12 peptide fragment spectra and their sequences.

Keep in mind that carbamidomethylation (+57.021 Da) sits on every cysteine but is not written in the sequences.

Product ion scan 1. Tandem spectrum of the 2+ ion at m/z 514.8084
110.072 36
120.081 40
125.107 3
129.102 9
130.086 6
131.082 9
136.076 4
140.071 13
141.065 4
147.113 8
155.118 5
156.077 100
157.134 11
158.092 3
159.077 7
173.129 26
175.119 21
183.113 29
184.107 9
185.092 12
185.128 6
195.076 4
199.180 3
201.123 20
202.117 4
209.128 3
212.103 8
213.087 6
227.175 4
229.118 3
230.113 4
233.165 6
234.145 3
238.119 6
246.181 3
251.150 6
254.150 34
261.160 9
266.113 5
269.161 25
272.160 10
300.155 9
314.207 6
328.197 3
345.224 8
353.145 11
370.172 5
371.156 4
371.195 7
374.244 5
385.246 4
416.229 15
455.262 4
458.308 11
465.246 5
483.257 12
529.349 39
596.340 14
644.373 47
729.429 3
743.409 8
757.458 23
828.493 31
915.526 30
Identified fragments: y1 +R = 175.12; y3 +AV = 345.22; y4 +L = 458.31; y5 +A = 529.35; y6 +D = 644.37; y7 +L = 757.46; y8 +A = 828.49; y9 +S = 915.53; b2 +LS = 201.12; b3 +A = 272.16; b4 +L = 385.25; y1-17 = 158.09; y3-17 = 328.20; b2-18 = 183.11; b3-18 = 254.15; a2 = 173.13; internal SA-28 = 131.08; internal SA-18 = 141.07; internal AL-28 = 157.13; internal SA = 159.08; internal AL = 185.13; internal LD = 229.12; internal ALD = 300.16; internal ALDA = 371.20
Candidate: LSALDALAVR (99%)

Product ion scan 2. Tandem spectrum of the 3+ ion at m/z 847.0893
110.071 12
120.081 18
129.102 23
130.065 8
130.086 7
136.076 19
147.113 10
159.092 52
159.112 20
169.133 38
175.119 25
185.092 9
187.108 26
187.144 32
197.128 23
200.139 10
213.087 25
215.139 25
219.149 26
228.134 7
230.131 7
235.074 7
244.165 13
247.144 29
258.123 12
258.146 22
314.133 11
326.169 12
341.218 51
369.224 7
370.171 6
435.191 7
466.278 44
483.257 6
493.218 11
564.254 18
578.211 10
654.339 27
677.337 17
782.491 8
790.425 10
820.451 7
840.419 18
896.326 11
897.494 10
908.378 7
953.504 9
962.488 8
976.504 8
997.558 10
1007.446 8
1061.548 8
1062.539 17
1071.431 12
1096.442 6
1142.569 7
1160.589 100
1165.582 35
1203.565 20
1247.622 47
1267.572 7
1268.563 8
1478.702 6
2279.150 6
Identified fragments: y1 +R = 175.12; y3 +PP = 369.22; y4 +P = 466.28; y6 +GM = 654.34; y7 +W = 840.42; y8 +L = 953.50; y10 +PD = 1165.58; y13 +PDT = 1478.70; b2 +VP = 197.13; b10 = 1061.55; y21-64 = 2279.15; b6-17 = 677.34; b10-64 = 997.56; a2 = 169.13; internal PDT = 314.13; internal PDL = 326.17; imm(W) = 159.09
Candidate: VPPRPM[+15.9949]PGVNPDTPDLWGMPPPR (90%)

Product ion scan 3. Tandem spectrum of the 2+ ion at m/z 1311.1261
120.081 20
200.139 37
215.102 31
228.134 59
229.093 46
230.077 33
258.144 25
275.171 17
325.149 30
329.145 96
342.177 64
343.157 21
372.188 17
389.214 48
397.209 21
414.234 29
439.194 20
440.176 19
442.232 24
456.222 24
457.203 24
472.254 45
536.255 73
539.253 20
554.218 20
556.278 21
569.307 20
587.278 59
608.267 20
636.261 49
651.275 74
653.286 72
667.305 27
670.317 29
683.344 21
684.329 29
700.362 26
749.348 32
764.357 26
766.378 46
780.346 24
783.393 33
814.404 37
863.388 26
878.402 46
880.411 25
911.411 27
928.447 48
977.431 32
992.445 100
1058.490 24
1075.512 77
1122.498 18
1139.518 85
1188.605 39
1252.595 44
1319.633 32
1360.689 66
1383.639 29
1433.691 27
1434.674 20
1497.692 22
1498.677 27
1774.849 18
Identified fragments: y2 +QK = 275.17; y3 +N = 389.21; y4 +M[+15.9949] = 536.26; y5 +D = 651.28; y6 +L = 764.36; y7 +N = 878.40; y8 +N = 992.45; y9 +F = 1139.52; y10 +L = 1252.60; y11 +M = 1383.64; y12 +N = 1497.69; y12(2+) = 749.35; b2 +VD = 215.10; b3 +N = 329.15; b4 +L = 442.23; b5 +N = 556.28; b6 +N = 670.32; b7 +L = 783.39; y2-17 = 258.14; y3-17 = 372.19; y4-64 = 472.25; y5-64 = 587.28; y6-64 = 700.36; y7-64 = 814.40; y8-64 = 928.45; y9-64 = 1075.51; y9-17 = 1122.50; y10-64 = 1188.61; y11-64 = 1319.63; y12-64 = 1433.69; y15-64 = 1774.85; y15-17(2+) = 911.41; b5-17 = 539.25; b6-17 = 653.29; b7-17 = 766.38; b8-17 = 880.41; a4 = 414.23; internal NL-28 = 200.14; internal NL = 228.13; internal NN = 229.09; internal DN = 230.08; internal NLN = 342.18; internal NLNN = 456.22; internal DNLN = 457.20; imm(F) = 120.08
Candidate: VDNLNNLNNINMLFNNLDM[+15.9949]NQK (99%)

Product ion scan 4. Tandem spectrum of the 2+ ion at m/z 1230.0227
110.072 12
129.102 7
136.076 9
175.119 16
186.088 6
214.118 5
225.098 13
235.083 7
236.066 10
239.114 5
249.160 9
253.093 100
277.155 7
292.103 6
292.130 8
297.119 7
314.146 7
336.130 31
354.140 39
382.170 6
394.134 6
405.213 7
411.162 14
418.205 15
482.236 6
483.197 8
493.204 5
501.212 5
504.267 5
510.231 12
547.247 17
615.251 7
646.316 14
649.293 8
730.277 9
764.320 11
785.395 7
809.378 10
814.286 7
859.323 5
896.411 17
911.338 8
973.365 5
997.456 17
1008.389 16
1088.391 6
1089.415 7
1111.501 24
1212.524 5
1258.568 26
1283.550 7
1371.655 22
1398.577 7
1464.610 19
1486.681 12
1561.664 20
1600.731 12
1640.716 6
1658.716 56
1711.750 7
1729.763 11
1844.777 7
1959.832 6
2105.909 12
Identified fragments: y1 +R = 175.12; y3 +NE = 418.21; y4 +E = 547.25; y5 +V = 646.32; y6 +Y = 809.38; y7 +S = 896.41; y8 +T = 997.46; y9 +N = 1111.50; y10 +F = 1258.57; y11 +L = 1371.66; y12 +D = 1486.68; y13 +N = 1600.73; y14 +E = 1729.76; y15 +D = 1844.78; y17 +FN = 2105.91; b2 +DH = 253.09; b3 +T = 354.14; b4 +F = 501.21; b5 +N = 615.25; b6 +D = 730.28; b7 +E = 859.32; b8 +N = 973.37; b9 +D = 1088.39; y14-18 = 1711.75; b2-18 = 235.08; b3-18 = 336.13; b4-18 = 483.20; a2 = 225.10; internal HT = 239.11; imm(H) = 110.07; imm(Y) = 136.08
Candidate: DHTFNDENDLFNTSYVENER (99%)

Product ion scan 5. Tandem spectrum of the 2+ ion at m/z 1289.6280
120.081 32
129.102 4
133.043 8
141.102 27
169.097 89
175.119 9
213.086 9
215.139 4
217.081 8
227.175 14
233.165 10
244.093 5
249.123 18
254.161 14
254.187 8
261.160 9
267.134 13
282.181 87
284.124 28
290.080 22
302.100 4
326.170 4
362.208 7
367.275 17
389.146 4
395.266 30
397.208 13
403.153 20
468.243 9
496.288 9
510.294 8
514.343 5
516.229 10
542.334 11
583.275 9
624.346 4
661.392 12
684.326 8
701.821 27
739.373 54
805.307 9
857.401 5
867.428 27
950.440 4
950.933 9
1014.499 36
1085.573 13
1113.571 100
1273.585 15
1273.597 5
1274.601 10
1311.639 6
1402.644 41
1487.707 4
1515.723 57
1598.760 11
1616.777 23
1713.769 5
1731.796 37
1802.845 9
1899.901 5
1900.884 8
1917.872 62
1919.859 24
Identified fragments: y2 +FT = 267.13; y6 = 661.39; b2 +RP = 254.16; b4 +LE = 496.29; b5 +Q = 624.35; b6 +D = 739.37; b7 +Q = 867.43; b8 +F = 1014.50; b9 +V = 1113.57; b10 +C = 1273.60; b11 +E = 1402.64; b11(2+) = 701.82; b12 +L = 1515.72; b13 +T = 1616.78; b14 +D = 1731.80; b15 +A = 1802.85; b16 +D = 1917.87; y2-18 = 249.12; y3-18 = 362.21; b13-18 = 1598.76; b14-18(2+) = 857.40; a9 = 1085.57; internal PA-28 = 141.10; internal PA = 169.10; internal DP = 213.09; internal LT = 215.14; internal TD = 217.08; internal LL = 227.18; internal LF-28 = 233.17; internal QD = 244.09; internal LF = 261.16; internal PAL = 282.18; internal ADP = 284.12; internal CE = 290.08; internal DAD = 302.10; internal VCE = 389.15; internal PALL = 395.27; internal DPAL = 397.21; internal PLEQ = 468.24; internal PALLF = 542.33; internal PLEQD = 583.28; imm(F) = 120.08; imm(C(cam)) = 133.04
Candidate: RPLEQDQFVCELTDADPALLFT (99%)

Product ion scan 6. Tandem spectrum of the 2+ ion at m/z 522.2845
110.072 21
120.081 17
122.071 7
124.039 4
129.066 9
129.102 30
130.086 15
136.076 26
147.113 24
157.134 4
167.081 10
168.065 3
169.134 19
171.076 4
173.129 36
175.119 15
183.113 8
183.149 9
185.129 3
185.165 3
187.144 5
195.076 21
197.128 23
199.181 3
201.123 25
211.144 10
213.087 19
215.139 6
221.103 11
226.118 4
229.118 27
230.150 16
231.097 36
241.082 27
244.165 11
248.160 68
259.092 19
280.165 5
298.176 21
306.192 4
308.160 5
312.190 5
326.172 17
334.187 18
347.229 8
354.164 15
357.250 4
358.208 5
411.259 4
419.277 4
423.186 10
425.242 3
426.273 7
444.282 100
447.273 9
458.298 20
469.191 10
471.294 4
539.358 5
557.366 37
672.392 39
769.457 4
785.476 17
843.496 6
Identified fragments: y1 +K = 147.11; y2 +T = 248.16; y3 +V = 347.23; y4 +P = 444.28; y5 +L = 557.37; y6 +D = 672.39; y7 +L = 785.48; b2 +EE = 259.09; y1-18 = 129.10; y1-17 = 130.09; y2-18 = 230.15; y4-18 = 426.27; y5-18 = 539.36; b2-18 = 241.08; b3-18 = 354.16; b4-18 = 469.19; a2 = 231.10; internal PV-28 = 169.13; internal VT-28 = 173.13; internal VT-18 = 183.11; internal LP-28 = 183.15; internal PV = 197.13; internal VT = 201.12; internal LP = 211.14; internal LD = 229.12; internal PVT-18 = 280.17; internal PVT = 298.18; internal DLP = 326.17; internal LPVT = 411.26; internal DLPV = 425.24
Candidate: EELDLPVTK (99%)

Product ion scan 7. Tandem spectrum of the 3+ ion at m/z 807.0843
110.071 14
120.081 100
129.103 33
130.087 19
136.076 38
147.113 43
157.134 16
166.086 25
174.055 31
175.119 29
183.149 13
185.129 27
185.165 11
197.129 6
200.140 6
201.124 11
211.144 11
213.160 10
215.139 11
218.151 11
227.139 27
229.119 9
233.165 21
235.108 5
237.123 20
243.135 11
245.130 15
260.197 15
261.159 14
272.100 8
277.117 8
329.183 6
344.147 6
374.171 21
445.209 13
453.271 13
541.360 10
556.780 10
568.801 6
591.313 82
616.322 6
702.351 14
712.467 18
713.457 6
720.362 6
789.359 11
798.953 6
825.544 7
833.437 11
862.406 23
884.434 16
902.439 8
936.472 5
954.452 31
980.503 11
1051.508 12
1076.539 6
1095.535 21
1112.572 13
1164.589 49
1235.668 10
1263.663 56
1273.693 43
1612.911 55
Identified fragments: y1 +K = 147.11; y2 +A = 218.15; y5 +PFE = 591.31; y6 +E = 720.36; y7 +I = 833.44; y8 +F = 980.50; y9 +D = 1095.54; b2 +FL = 261.16; b10(2+) = 556.78; y1-18 = 129.10; y1-17 = 130.09; y2-18 = 200.14; y2-17 = 201.12; y3-18 = 329.18; y6-18 = 702.35; a2 = 233.17; internal EPF = 374.17; internal PFEA = 445.21; imm(H) = 110.07; imm(F) = 120.08
Candidate: FLM[+15.9949]PQHGITALVDFIEPFEAK (90%)

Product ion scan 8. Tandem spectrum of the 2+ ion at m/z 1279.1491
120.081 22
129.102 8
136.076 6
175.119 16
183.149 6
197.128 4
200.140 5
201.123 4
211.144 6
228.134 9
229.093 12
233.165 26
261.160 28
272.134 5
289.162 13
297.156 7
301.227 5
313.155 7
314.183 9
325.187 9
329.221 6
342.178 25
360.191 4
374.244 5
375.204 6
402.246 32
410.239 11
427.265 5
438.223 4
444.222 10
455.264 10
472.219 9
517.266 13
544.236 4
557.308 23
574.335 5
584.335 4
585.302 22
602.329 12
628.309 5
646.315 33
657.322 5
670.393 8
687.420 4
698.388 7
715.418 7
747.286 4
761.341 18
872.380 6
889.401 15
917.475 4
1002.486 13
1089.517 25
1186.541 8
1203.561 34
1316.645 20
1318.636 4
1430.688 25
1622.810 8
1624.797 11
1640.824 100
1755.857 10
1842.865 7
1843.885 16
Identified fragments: y1 +R = 175.12; y2 +N = 289.16; y3 +I = 402.25; y5 +ED = 646.32; y6 +D = 761.34; y7 +Q = 889.40; y8 +L = 1002.49; y9 +S = 1089.52; y10 +N = 1203.56; y11 +L = 1316.65; y12 +N = 1430.69; y14 +PL = 1640.82; y15 +D = 1755.86; b2 +FL = 261.16; b3 +L = 374.24; b6 +GGN = 602.33; b7 +I = 715.42; b9 +SD = 917.48; y2-17 = 272.13; y5-18 = 628.31; y7-17 = 872.38; y10-17 = 1186.54; y14-18 = 1622.81; b6-17 = 585.30; b7-17 = 698.39; a2 = 233.17; a6 = 574.34; a7 = 687.42; internal PL-28 = 183.15; internal NI-28 = 200.14; internal IS = 201.12; internal PL = 211.14; internal NI = 228.13; internal GGN = 229.09; internal PLN = 325.19; internal NLN = 342.18; internal LNLN = 455.26; imm(F) = 120.08
Candidate: FLLGGNISDPLNLNSLQDEDINR (99%)

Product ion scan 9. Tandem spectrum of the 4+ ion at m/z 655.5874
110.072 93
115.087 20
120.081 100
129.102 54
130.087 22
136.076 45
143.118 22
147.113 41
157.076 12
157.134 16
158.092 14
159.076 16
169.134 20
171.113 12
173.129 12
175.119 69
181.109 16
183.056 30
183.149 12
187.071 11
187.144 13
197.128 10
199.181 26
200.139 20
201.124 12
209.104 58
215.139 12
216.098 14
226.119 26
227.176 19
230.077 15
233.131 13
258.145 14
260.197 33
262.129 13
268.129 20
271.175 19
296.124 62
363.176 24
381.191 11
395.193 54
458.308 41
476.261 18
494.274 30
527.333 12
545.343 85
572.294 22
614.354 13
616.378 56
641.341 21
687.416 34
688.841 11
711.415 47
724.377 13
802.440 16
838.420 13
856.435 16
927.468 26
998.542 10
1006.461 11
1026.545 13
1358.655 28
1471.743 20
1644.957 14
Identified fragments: y1 +R = 175.12; y4 +GIL = 458.31; y5 +S = 545.34; y6 +A = 616.38; y7 +A = 687.42; y8 +D = 802.44; b2 +HA = 209.10; b4 +AT = 381.19; b5 +I = 494.27; b6 +F = 641.34; b8 +TN = 856.44; b9 +A = 927.47; b13(2+) = 688.84; y1-17 = 158.09; y2-17 = 271.18; y5-18 = 527.33; b3-18 = 262.13; b4-18 = 363.18; b5-18 = 476.26; b7-18 = 724.38; b8-18 = 838.42; b13-18 = 1358.66; b14-18 = 1471.74; a2 = 181.11; internal GI-28 = 143.12; internal AS = 159.08; internal GI = 171.11; internal SI-28 = 173.13; internal DA = 187.07; internal TI-28 = 187.14; internal TI-18 = 197.13; internal IL-28 = 199.18; internal SI = 201.12; internal TI = 215.14; internal TN = 216.10; internal PQ = 226.12; internal IL = 227.18; internal ND = 230.08; internal SGI = 258.15; imm(H) = 110.07; imm(F) = 120.08
Candidate: HAATIFTNAPQHSIVNDDAASGILR (99%)

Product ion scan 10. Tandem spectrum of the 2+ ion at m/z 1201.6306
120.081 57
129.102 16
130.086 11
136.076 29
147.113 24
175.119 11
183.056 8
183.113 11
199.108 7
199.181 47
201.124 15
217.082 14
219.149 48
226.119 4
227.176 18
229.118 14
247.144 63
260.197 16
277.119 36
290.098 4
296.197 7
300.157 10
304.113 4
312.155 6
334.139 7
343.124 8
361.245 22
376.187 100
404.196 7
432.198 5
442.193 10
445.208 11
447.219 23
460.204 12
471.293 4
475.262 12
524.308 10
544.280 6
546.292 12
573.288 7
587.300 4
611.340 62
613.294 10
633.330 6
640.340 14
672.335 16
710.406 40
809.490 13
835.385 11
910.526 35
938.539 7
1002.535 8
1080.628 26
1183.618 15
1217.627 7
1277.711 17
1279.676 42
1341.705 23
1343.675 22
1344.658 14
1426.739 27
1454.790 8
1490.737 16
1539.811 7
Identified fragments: y1 +K = 147.11; y2 +L = 260.20; y3 +T = 361.25; y4 +Y = 524.31; y5 +S = 611.34; y6 +V = 710.41; y8 +TV = 910.53; y10 +GI = 1080.63; y12 +NM[+15.9949] = 1341.71; y13 +I = 1454.79; b2 +VF = 247.14; b3 +E = 376.19; b5 +VA = 546.29; b6 +S = 633.33; b8 +SD = 835.39; y1-18 = 129.10; y1-17 = 130.09; y12-64 = 1277.71; a2 = 219.15; internal TV-18 = 183.11; internal LI-28 = 199.18; internal TV = 201.12; internal LI = 227.18; internal EV = 229.12; internal FE = 277.12; internal SSD = 290.10; internal EVA = 300.16; imm(F) = 120.08; imm(Y) = 136.08
Candidate: VFEVASSDLINM[+15.9949]GITVVSYTLK (99%)

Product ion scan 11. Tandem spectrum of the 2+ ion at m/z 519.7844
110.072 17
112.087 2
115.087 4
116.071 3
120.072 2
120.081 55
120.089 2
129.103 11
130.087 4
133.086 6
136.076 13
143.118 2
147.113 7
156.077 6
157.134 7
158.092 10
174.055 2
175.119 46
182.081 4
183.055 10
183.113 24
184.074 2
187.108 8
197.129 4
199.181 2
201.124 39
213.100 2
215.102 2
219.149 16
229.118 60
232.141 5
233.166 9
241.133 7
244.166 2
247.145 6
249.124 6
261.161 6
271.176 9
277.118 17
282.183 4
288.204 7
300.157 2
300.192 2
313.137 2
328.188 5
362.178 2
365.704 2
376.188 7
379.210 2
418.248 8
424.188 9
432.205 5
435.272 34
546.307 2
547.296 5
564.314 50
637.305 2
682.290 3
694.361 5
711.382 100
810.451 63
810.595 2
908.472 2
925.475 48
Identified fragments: y1 +R = 175.12; y2 +L = 288.20; y3 +F = 435.27; y4 +E = 564.31; y5 +F = 711.38; y6 +V = 810.45; y7 +D = 925.48; b2 +LD = 229.12; b3 +V = 328.19; y1-17 = 158.09; y2-17 = 271.18; y3-17 = 418.25; y4-18 = 546.31; y5-17 = 694.36; a2 = 201.12; a3 = 300.19; internal DV-28 = 187.11; internal DV = 215.10; internal VF-28 = 219.15; internal FL-28 = 233.17; internal VF = 247.15; internal FE-28 = 249.12; internal FL = 261.16; internal FE = 277.12; internal VFE = 376.19; internal FEF = 424.19; imm(R-17) = 112.09; imm(F) = 120.08
Candidate: LDVFEFLR (99%)

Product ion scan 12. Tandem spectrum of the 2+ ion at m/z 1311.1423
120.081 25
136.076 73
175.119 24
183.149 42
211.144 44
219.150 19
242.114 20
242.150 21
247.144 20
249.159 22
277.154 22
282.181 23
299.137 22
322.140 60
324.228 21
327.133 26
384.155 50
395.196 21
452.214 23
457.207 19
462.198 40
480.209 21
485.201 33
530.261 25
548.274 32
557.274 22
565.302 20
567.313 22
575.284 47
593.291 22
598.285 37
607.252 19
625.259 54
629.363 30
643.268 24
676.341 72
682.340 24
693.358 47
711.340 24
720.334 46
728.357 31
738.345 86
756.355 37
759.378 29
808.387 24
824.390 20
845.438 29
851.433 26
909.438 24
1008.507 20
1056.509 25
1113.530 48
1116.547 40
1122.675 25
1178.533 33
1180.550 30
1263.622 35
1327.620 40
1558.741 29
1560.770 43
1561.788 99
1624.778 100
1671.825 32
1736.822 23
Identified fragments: y6 = 693.36; y7 +D = 808.39; y8 +T = 909.44; y9 +V = 1008.51; y11 +GD = 1180.55; y12 +F = 1327.62; y15 +PTV = 1624.78; b6 = 593.29; b7 +Y = 756.36; y6-64 = 629.36; y8-64 = 845.44; y11-64 = 1116.55; y12-64 = 1263.62; b6-18 = 575.28; b7-18 = 738.35; b8-18 = 851.43; a7 = 728.36; internal TGY = 322.14; internal GYY = 384.16; internal TGYY = 485.20; imm(F) = 120.08; imm(Y) = 136.08
Candidate: IGTTGYYIQPTVFGDVTDNM[+15.9949]TIAK (90%)

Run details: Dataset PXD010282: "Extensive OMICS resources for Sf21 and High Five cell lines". Organisms in this study: Spodoptera frugiperda and Trichoplusia ni. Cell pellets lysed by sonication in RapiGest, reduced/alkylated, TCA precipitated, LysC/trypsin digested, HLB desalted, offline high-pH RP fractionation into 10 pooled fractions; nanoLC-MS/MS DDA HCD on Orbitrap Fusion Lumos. Digestion enzyme: trypsin. Multiply charged fragments may be listed at their singly charged m/z, since the data were charge-deconvoluted.